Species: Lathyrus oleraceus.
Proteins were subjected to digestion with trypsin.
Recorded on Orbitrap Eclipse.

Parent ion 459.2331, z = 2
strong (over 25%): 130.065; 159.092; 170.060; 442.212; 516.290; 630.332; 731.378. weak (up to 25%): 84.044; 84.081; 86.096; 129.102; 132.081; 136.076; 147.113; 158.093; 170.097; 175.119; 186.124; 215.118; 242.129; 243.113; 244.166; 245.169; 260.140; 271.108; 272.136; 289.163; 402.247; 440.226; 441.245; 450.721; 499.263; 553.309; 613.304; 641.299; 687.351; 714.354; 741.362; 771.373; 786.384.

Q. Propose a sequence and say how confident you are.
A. WTNNINR (very strong)

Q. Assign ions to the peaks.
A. 175.12 (y1), 289.16 (y2), 402.25 (y3), 516.29 (y4), 630.33 (y5), 731.38 (y6), 158.09 (y1-NH3), 272.14 (y2-NH3), 499.26 (y4-NH3), 613.30 (y5-NH3), 714.35 (y6-NH3), 260.14 (a2), 450.72 (prec-NH3++), 86.10 (L/I immonium), 159.09 (W immonium)